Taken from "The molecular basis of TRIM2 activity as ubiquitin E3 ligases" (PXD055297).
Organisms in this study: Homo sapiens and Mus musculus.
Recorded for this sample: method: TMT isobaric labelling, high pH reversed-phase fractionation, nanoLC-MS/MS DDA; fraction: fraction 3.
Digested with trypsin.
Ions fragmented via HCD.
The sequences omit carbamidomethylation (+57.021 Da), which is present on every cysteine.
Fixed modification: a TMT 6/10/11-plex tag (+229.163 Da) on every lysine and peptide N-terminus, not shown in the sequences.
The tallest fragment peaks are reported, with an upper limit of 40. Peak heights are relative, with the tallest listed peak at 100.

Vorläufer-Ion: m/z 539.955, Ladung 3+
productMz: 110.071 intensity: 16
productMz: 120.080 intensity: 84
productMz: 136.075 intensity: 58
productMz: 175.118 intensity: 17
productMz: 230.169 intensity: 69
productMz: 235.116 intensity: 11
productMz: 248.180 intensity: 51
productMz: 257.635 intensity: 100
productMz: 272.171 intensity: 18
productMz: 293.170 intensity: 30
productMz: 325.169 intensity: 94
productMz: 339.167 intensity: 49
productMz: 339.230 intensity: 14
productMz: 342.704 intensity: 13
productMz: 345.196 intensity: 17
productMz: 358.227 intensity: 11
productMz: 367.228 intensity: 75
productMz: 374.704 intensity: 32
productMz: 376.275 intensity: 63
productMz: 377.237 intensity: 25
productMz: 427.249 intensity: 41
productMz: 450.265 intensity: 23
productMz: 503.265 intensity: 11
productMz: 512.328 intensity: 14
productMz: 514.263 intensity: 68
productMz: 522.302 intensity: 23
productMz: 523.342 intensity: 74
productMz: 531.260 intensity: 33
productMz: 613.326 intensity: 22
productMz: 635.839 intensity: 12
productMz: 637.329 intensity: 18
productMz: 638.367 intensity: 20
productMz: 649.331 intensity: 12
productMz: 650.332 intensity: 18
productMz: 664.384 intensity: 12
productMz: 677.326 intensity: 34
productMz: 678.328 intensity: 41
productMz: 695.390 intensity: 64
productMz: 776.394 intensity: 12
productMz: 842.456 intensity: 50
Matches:
#1 HM(+15.99)YVFGDFK: 99%
Modifications: oxidation on M2
Formula: C71[13C]8H114N14[15N]2O18S
Theoretical neutral mass: 1616.8427 Da
Bond coverage: 8 of 8
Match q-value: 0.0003
Neutral mass: 1616.843 Da
Marked peaks: 110.071 = immonium H, 120.080 = immonium F, 136.075 = immonium Y, 230.169 = tag ion, 257.635 = b2²⁺, 339.167 = b3²⁺, 339.230 = a1, 367.228 = b1, 376.275 = y1, 450.265 = b2-CH4SO, 514.263 = b2, 523.342 = y2, 613.326 = b3-CH4SO, 638.367 = y3, 649.331 = a3, 677.326 = b3, 695.390 = y4, 776.394 = b4, 842.456 = y5